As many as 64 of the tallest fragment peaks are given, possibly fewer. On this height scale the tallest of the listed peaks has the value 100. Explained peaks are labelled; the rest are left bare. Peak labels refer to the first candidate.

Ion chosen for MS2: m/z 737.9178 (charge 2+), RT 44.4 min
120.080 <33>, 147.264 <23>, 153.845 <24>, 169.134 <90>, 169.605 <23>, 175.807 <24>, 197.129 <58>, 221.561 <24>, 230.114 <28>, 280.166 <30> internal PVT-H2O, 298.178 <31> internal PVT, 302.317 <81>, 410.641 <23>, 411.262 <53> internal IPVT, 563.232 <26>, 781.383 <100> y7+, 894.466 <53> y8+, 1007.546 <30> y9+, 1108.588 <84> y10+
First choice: GIPVTLIGEAVYSR [0.90]
Formula: C67H111N17O20
Calculated monoisotopic mass: 1473.8191 Da
Precursor error: +1.3 ppm
Intensity explained: 46%
Bonds covered: 4 of 13
Order taken from the database: G1-V4, G8-R14

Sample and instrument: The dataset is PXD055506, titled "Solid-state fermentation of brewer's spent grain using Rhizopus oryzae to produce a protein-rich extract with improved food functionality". Species listed for the study: Hordeum vulgare and Rhizopus arrhizus. The sample: treatment: solid-state fermentation with Rhizopus oryzae; material: brewer's spent grain. The peptides come from proteins digested with trypsin. Data were collected with HCD fragmentation on Q Exactive HF.